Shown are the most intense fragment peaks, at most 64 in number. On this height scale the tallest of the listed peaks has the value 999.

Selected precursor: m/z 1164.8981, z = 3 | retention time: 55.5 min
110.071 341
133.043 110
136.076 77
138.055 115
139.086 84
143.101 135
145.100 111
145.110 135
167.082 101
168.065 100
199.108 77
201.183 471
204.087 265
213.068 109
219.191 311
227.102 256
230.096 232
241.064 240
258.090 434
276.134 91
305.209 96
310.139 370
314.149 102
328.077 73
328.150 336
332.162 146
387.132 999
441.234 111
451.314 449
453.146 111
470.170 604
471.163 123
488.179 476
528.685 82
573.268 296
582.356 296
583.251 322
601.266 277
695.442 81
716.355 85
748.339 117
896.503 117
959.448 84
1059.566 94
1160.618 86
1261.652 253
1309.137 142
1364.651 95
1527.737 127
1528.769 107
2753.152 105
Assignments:
| m/z | ion |
|---|---|
| 451.31 | y(1) |
| 582.36 | y(2) |
| 695.44 | y(3) |
| 896.50 | y(5) |
| 1059.57 | y(6) |
| 1160.62 | y(7) |
| 1261.65 | y(8) |
| 1309.14 | y(21)++ |
| 258.09 | b(2) |
| 387.13 | b(3) |
| 488.18 | b(4) |
| 601.27 | b(5) |
| 748.34 | b(6) |
| 1364.65 | y(22)-NH3++ |
| 470.17 | b(4)-H2O |
| 583.25 | b(5)-H2O |
| 133.04 | a(1) |
| 230.10 | a(2) |
| 573.27 | a(5) |
| 199.11 | int. PE-CO |
| 227.10 | int. PE |
| 276.13 | int. FQ |
| 310.14 | int. PET-H2O |
| 314.15 | int. PSF-H2O |
| 328.15 | int. PET |
| 332.16 | int. PSF |
| 441.23 | int. PETL |
| 716.36 | int. PETLFQ |
| 110.07 | Imm-H |
| 136.08 | Imm-Y |
| 305.21 | cleaved tag |
Best candidate: C[Carbamidomethyl]PETLFQPSFIGMESAGIHETTYNSIMK[iTRAQ8plex]
Probability: 0.90
Modifications: carbamidomethylation on C1 and an iTRAQ 8-plex tag on K28
Elemental formula: C147[13C]7H238N37[15N]O48S3
Calculated mass: 3491.6718 Da
Share of listed intensity explained: 72%
Precursor neutral mass: 3491.672 Da

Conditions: Digestion protease: trypsin. Data were collected on Q Exactive.